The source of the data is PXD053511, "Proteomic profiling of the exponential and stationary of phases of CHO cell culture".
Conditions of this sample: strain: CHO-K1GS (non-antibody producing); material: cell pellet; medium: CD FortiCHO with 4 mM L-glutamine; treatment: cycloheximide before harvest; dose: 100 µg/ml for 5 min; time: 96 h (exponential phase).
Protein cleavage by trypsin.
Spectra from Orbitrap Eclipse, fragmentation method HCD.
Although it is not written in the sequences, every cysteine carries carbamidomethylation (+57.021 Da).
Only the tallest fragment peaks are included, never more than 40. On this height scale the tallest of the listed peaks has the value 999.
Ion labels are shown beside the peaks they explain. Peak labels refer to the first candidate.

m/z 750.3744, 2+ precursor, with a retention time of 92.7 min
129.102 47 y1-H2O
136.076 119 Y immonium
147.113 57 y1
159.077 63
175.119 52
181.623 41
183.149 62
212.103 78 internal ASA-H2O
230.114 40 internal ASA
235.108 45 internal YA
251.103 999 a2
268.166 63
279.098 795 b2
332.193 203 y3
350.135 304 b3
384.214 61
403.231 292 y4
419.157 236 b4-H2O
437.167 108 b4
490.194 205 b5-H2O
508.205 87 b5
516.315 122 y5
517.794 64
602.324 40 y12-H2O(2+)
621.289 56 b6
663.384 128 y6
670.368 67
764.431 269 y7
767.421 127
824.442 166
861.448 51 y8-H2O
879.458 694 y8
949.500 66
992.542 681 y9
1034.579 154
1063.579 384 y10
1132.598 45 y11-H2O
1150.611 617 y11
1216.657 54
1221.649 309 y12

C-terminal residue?
Lysine (K).

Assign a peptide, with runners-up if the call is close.
1. DYASALDTFIAGQK	0.99
Probable co-eluting peptide: ASPSPVDPVVPAVPIGPPPPGFR, 3+, precursor 750.75. Ions: b2 (159.077), y1 (175.119), y6 (670.368), y7 (767.421), y8 (824.442), b10 (949.500), y10 (1034.579), b13 (1216.657)